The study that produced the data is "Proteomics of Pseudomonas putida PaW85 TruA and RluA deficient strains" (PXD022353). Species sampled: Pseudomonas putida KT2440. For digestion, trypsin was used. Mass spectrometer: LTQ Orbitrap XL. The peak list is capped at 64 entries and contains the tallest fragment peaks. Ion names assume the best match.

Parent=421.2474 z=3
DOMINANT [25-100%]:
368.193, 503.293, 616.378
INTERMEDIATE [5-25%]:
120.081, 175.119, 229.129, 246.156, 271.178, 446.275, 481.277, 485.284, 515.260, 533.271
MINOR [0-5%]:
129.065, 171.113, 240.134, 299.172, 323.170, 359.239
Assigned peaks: 120.081 = imm(F), 129.065 = b(2), 171.113 = int GI, 175.119 = y(1), 229.129 = y(2)-NH3, 246.156 = y(2), 271.178 = a(4), 299.172 = b(4), 359.239 = y(3), 446.275 = y(4), 485.284 = y(5)-H2O, 503.293 = y(5), 515.260 = b(6)-H2O, 533.271 = b(6), 616.378 = y(6)
Plausible peptides:
#1 AGGIFSILGSLAR [very strong, 99%]
Modified residues: none | Calculated mass: 1260.7190 Da | Mass error: +1.1 ppm | Cleavages seen: 9 of 12 | Protein match: Dihydroxy-acid dehydratase (ilvD, Q88CQ2) | Position in protein: 327-339